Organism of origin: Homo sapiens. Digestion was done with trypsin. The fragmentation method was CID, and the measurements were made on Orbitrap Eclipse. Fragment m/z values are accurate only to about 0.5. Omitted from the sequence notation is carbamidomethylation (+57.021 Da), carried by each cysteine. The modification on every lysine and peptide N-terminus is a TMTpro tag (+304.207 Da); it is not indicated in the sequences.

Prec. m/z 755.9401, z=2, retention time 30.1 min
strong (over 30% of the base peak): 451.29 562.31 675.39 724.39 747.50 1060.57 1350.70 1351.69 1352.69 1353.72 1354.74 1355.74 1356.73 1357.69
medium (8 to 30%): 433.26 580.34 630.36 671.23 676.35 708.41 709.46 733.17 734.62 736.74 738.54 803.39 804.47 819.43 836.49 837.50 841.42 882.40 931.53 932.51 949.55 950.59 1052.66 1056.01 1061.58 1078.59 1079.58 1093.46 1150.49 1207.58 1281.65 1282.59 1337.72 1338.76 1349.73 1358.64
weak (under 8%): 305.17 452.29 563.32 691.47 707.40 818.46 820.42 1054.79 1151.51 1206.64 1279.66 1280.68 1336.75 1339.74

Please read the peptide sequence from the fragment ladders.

From precursor m/z 755.9401 and charge 2+, the neutral mass comes to 1509.866 Da.

y ladder as read from the C-terminus, with water plus a proton (19.018) as the base:
y1 451.29: +432.27 = K(+304.21)
y2 580.34: +129.05 = E
y3 708.41: +128.07 = Q
y4 836.49: +128.08 = Q
y5 949.55: +113.06 = L/I
y6 1078.59: +129.04 = E
Subtract the last y ion from the whole peptide (MH+): 432.28 = Q with the terminal +304.21

b series, N-terminal residue first, counted from a proton (1.007):
b1 433.26: +432.25 = Q with the terminal +304.21
b2 562.31: +129.05 = E
b3 675.39: +113.08 = L/I
b4 803.39: +128.00 = Q
b5 931.53: +128.14 = Q
b6 1060.57: +129.04 = E
MH+ - H2O - last b ion: 432.29 = K(+304.21)

The peptide that matches is QEIQQEK, with a calculated mass of 1509.865 Da. The ladders do not distinguish L from I.

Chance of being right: 0.95
Assigned peaks: y1 451.29 | y2 580.34 | y3 708.41 | y4 836.49 | y5 949.55 | y6 1078.59 | b1 433.26 | b2 562.31 | b3 675.39 | b4 803.39 | b5 931.53 | b6 1060.57 | y3-NH3 691.47 | y4-H2O 818.46 | y4-NH3 819.43 | y1 iso1 452.29 | b3 iso1 676.35 | y3 iso1 709.46 | b4 iso1 804.47 | y4-NH3 iso1 820.42 | y4 iso1 837.50 | y5 iso1 950.59 | y6 iso1 1079.58